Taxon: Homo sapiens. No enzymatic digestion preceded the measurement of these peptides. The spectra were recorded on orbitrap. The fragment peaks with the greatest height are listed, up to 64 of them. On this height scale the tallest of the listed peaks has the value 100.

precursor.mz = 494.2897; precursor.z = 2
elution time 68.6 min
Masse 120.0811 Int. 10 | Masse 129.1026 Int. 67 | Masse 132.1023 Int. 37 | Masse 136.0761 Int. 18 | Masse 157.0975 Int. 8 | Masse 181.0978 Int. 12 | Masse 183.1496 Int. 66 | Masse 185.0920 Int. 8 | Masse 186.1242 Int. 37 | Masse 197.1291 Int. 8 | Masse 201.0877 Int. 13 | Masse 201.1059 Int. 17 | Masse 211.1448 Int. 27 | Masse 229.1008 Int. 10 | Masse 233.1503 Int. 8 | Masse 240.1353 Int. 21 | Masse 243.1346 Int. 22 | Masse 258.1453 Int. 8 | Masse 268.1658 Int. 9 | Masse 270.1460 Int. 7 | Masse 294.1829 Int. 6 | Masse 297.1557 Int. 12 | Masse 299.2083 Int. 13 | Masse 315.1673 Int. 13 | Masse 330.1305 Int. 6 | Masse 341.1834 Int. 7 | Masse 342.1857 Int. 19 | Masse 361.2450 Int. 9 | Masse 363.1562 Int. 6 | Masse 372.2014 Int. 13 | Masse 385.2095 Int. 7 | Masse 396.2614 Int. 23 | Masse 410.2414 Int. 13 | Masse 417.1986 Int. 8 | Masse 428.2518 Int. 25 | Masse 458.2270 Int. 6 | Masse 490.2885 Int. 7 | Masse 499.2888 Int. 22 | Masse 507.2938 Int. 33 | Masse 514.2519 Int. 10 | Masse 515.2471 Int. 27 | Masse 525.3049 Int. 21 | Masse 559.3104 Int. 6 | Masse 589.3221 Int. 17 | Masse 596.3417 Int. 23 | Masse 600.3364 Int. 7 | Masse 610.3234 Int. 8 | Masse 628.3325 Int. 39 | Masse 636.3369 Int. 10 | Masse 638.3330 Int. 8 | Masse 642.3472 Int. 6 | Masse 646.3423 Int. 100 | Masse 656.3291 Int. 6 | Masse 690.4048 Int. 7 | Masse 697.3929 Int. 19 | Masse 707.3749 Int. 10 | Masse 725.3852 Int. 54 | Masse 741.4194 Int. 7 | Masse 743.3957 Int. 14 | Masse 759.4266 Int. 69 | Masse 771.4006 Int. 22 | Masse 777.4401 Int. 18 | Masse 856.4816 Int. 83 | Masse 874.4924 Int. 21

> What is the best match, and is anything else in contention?
1. LPSSIEKTI, 0.99

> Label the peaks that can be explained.
132.10 -> y1 | 233.15 -> y2 | 361.25 -> y3 | 490.29 -> y4 | 690.40 -> y6 | 777.44 -> y7 | 874.49 -> y8 | 211.14 -> b2 | 385.21 -> b4 | 856.48 -> b8 | 759.43 -> y7-H2O | 183.15 -> a2 | 417.20 -> int SSIE | 514.25 -> int PSSIE | 642.35 -> int PSSIEK